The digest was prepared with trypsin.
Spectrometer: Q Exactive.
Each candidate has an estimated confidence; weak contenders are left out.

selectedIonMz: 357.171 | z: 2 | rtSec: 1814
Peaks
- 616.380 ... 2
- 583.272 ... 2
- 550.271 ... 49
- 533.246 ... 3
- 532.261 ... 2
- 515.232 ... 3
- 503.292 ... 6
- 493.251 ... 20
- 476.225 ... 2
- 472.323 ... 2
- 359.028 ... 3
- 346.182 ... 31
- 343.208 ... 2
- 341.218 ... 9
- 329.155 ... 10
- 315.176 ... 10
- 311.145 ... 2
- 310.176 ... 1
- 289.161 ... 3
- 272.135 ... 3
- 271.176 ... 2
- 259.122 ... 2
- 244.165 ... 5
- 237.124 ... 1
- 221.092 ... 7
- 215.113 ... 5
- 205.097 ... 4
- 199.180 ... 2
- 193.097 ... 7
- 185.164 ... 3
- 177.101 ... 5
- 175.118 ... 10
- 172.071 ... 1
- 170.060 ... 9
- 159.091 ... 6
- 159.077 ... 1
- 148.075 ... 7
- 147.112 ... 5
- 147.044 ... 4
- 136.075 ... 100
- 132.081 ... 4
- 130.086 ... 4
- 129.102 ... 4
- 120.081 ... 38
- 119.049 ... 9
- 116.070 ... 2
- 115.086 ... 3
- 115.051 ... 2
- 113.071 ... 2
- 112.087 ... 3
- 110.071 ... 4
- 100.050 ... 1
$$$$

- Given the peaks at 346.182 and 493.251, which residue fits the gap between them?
  Peak-to-peak difference 147.069; matches phenylalanine (F), residue mass 147.068.

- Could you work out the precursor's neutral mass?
  712.327 Da, where the mass equals 2 times (m/z − 1.00728).

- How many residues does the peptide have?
  7 residues in total.

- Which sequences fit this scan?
  YGFGGGR - 0.99

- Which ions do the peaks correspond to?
  - 136.075: Imm-Y
- 550.271: y6
- 120.081: Imm-F
- 346.182: y4
- 493.251: y5
- 175.118: y1
- 329.155: y4-17
- 193.097: a2
- 221.092: b2
- 215.113: y2-17
- 177.101: int. GF-28
- 205.097: int. GF
- 272.135: y3-17
- 289.161: y3
- 533.246: y6-17
- 112.087: Imm-R-17
- 476.225: y5-17
- 115.051: int. GG
- 172.071: int. GGG

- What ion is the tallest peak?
  The annotation at m/z 136.075 is Imm-Y, which stands for the immonium ion of tyrosine.

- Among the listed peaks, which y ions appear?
  y1, y3, y4, y5 and y6.